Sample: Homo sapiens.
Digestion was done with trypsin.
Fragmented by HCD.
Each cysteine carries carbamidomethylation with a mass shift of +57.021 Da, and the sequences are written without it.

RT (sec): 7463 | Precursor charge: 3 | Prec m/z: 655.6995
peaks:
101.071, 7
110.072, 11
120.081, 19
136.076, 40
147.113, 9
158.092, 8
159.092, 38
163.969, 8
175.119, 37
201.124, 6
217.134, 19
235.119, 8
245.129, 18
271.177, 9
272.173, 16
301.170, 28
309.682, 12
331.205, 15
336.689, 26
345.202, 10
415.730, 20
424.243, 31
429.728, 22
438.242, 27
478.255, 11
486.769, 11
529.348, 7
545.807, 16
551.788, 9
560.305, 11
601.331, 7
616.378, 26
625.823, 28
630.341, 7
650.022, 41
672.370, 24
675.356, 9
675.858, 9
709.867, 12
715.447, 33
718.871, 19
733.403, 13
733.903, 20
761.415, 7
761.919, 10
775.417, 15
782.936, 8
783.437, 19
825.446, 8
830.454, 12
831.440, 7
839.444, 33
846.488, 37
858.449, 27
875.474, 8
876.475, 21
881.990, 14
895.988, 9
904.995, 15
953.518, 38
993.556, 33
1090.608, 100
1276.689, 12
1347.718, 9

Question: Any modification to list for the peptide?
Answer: No, there is none to report.

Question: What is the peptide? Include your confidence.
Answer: RARPHAWPFMVSLQLR (99%)

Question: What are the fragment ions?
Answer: 101.071 = imm. Q, 110.072 = imm. H, 120.081 = imm. F, 158.092 = y1-NH3, 159.092 = imm. W, 175.119 = y1, 201.124 = SL internal, 217.134 = PF-CO internal, 235.119 = PH internal, 245.129 = PF internal, 271.177 = y2-NH3, 301.170 = b5-NH3^2, 309.682 = b5^2, 336.689 = b6-NH3^2, 345.202 = b6^2, 429.728 = b7-NH3^2, 438.242 = b7^2, 478.255 = b8-NH3^2, 486.769 = b8^2, 529.348 = y4, 545.807 = y9^2, 551.788 = b9-NH3^2, 560.305 = b9^2, 601.331 = b5-NH3, 616.378 = y5, 625.823 = b10^2, 630.341 = y10-NH3^2, 650.022 = parent-NH3^3, 672.370 = b6-NH3, 675.356 = b11^2, 675.858 = b11^2 iso1, 709.867 = b12-H2O^2, 715.447 = y6, 718.871 = b12^2, 775.417 = b13^2, 839.444 = b14^2, 846.488 = y7, 858.449 = b7-NH3, 875.474 = b7, 895.988 = b15^2, 904.995 = y15^2, 993.556 = y8, 1090.608 = y9, 1276.689 = y10, 1347.718 = y11